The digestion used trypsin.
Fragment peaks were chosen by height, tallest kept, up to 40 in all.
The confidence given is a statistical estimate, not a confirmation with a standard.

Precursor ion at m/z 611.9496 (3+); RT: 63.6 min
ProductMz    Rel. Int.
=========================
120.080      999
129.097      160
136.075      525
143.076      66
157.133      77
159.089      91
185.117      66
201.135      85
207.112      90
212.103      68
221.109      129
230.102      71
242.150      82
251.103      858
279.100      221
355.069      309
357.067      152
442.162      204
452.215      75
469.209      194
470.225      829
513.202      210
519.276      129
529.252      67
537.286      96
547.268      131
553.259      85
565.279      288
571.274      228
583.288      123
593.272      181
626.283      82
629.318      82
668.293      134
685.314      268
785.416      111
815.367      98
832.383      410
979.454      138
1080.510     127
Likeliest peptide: DYYALQTFFNTPN(-17.03)EK
Probability correct: 0.70
Also possible: something unlisted - 0.30
Observed mass: 1832.827 Da
Peak labels: 120.080 -> F immonium, 251.103 -> a2, 470.225 -> y4, 136.075 -> Y immonium, 832.383 -> y7, 685.314 -> y6, 571.274 -> y5, 279.100 -> b2, 513.202 -> b4, 442.162 -> b3, 979.454 -> y8, 668.293 -> y6-17, 1080.510 -> y9, 815.367 -> y7-17, 553.259 -> y5-18, 242.150 -> int(LQ), 626.283 -> b5, 452.215 -> y4-18